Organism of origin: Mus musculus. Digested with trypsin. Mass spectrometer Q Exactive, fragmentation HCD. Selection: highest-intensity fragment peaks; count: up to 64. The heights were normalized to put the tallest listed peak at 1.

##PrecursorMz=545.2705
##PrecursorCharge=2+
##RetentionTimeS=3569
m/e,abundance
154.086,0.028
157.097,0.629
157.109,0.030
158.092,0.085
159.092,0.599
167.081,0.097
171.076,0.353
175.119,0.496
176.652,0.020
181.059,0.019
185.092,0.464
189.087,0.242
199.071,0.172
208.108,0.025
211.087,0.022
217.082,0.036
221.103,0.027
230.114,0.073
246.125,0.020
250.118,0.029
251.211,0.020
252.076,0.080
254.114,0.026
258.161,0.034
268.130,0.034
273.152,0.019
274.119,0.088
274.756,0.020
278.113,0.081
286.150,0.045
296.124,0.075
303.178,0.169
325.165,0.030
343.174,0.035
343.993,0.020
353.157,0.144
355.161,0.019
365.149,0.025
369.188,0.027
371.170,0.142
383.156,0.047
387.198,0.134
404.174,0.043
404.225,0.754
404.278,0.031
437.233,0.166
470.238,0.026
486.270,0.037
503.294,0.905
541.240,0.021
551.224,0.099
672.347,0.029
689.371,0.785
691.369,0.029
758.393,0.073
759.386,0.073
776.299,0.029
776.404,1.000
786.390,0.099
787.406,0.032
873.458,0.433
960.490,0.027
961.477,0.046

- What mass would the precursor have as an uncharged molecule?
  By the relation M = (m/z − 1.00728) × 2, M is 1088.526 Da.

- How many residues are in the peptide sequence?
  9 residues long.

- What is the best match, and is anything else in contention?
  1. ESPSWVTQR | 0.99

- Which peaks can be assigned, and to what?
  157.097 [internal SP-CO], 157.109 [y1-H2O], 158.092 [y1-NH3], 159.092 [immonium W], 167.081 [internal SP-H2O], 175.119 [y1], 185.092 [internal SP], 189.087 [a2], 199.071 [b2-H2O], 217.082 [b2], 230.114 [internal TQ], 246.125 [internal SW-CO], 274.119 [internal SW], 286.150 [y2-NH3], 296.124 [b3-H2O], 303.178 [y2], 371.170 [internal PSW], 383.156 [b4-H2O], 387.198 [y3-NH3], 404.225 [y3], 437.233 [y7++], 470.238 [internal PSWV], 486.270 [y4-NH3], 503.294 [y4], 672.347 [y5-NH3], 689.371 [y5], 758.393 [y6-H2O], 759.386 [y6-NH3], 776.404 [y6], 873.458 [y7], 960.490 [y8]

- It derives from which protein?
  Voltage-dependent P/Q-type calcium channel subunit alpha-1A (Cacna1a, P97445), residues 1978 to 1986; it is shared, with other genes numbering 1.

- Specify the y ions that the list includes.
  y1, y2, y3, y4, y5, y6, y7 and y8.

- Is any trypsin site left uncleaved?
  None present.